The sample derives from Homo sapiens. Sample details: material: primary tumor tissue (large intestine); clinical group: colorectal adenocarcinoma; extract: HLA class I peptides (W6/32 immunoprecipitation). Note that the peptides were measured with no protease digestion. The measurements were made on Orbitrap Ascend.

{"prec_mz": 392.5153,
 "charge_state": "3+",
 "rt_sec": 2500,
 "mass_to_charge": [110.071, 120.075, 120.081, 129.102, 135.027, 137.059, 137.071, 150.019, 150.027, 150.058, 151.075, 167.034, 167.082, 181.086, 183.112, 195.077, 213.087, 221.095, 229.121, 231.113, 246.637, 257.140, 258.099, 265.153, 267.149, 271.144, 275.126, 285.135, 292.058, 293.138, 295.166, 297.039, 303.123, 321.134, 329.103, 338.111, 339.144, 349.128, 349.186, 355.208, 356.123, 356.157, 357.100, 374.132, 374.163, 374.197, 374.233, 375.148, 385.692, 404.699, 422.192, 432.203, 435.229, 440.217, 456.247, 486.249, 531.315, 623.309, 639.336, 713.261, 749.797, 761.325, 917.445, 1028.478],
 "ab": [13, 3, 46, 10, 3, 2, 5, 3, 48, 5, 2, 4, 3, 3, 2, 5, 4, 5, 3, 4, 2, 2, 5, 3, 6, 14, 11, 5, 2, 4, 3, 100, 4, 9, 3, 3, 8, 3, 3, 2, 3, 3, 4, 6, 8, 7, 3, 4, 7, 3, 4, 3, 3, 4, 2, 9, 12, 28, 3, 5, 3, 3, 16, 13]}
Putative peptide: EEFFHHKAM [firm, 99%]
Modified residues: none
Theoretical neutral mass: 1174.5230 Da
Precursor error: +0.9 ppm
Backbone bonds with an ion: 6 of 8
Taxon: Homo sapiens
Observed mass: 1174.524 Da
Residues the ladder does not order: H6-K7
Peak labels: 120.081 [imm F], 623.309 [y5], 917.445 [y7], 1028.478 [y8-H2O], 110.071 [imm H], 486.249 [y4], 385.692 [y6 2+], 150.058 [y1], 221.095 [y2], 422.192 [FHH internal], 432.203 [FFH internal]